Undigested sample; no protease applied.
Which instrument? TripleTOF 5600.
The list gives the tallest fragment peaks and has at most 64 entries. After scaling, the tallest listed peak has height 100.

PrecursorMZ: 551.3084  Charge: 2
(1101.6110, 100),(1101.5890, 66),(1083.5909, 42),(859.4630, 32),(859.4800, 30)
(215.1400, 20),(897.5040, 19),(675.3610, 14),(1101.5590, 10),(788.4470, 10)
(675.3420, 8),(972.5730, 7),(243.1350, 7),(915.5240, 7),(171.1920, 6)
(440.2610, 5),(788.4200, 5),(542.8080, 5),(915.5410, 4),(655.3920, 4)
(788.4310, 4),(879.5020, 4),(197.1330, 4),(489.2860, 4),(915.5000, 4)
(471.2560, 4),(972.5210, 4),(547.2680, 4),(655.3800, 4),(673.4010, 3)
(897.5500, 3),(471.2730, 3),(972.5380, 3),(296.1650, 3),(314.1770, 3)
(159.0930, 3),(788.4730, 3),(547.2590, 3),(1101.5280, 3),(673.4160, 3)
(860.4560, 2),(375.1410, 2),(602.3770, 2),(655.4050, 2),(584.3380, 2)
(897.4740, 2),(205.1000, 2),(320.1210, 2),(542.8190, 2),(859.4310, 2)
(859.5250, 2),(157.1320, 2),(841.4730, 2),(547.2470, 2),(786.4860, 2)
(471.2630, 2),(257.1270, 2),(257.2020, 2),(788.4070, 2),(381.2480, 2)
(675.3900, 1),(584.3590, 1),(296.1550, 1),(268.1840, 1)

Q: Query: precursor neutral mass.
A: The neutral mass is 1100.602 Da, from (m/z − 1.00728) × 2.

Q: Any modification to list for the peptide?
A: No reportable modification.

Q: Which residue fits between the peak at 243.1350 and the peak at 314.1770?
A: Gap of 71.0420 observed, consistent with residue mass 71.0371 for alanine (A).

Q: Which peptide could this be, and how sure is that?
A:
#1 EIAIKRADW (secure, 99%)

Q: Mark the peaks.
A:
p: 1101.6110
y7: 859.4800
a2: 215.1400
b8: 897.5040
y5: 675.3610
y6: 788.4470
y8: 972.5730
b2: 243.1350
b8-H2O²⁺: 440.2610
b8-H2O: 879.5020
internal-KRAD: 471.2730
b3-H2O: 296.1650
b3: 314.1770
imm W: 159.0930
y4: 547.2590
y1: 205.1000
y2: 320.1210
y7-H2O: 841.4730

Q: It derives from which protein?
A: E3 ubiquitin-protein ligase TRIM21 (TRIM21, P19474), residues 159 to 167.

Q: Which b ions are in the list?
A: b2, b3 and b8.

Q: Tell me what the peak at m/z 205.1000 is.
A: Ion y1 is the peak at m/z 205.1000: the last residue (W), charge 1+.

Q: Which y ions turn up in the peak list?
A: y1, y2, y4, y5, y6, y7 and y8.